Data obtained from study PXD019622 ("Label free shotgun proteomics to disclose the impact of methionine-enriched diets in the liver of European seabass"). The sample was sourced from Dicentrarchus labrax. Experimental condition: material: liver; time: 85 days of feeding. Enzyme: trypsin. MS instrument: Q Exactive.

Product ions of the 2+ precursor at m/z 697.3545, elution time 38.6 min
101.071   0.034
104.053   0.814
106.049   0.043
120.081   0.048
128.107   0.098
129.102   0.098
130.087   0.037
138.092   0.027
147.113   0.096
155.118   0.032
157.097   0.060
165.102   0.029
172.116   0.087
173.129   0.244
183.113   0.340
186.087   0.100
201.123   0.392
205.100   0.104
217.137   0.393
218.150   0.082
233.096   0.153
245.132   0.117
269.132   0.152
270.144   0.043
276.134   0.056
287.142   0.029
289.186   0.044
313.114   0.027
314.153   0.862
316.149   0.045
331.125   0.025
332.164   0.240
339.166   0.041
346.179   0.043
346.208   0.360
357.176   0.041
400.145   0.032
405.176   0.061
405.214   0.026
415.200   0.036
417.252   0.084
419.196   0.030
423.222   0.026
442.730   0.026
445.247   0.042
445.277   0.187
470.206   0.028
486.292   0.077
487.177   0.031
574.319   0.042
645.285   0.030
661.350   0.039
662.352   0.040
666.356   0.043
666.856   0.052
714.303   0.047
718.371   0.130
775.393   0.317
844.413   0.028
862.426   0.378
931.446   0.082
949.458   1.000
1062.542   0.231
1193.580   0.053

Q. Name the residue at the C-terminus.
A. Lysine (K)

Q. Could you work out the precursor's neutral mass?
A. Mass (neutral) 1392.694 Da, computed as (m/z − 1.00728) × 2.

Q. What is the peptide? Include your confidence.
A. VTMISSGGSEVGAAK (firm, 99%)

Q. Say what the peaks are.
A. y1+ (147.113), y2+ (218.150), y3+ (289.186), y4+ (346.208), y5+ (445.277), y6+ (574.319), y7+ (661.350), y8+ (718.371), y9+ (775.393), y10+ (862.426), y11+ (949.458), y12+ (1062.542), y13+ (1193.580), b2+ (201.123), b3+ (332.164), b4+ (445.247), y1-H2O+ (129.102), y1-NH3+ (130.087), y10-H2O+ (844.413), y11-H2O+ (931.446), b2-H2O+ (183.113), b3-H2O+ (314.153), a2+ (173.129), a4+ (417.252), internal VG (157.097), internal TM-CO (205.100), internal MI-CO (217.137), internal TM (233.096), internal MI (245.132), internal SEV (316.149), internal GGSE (331.125), internal TMI (346.179), internal EVGA (357.176), internal MISS (419.196), immonium M (104.053)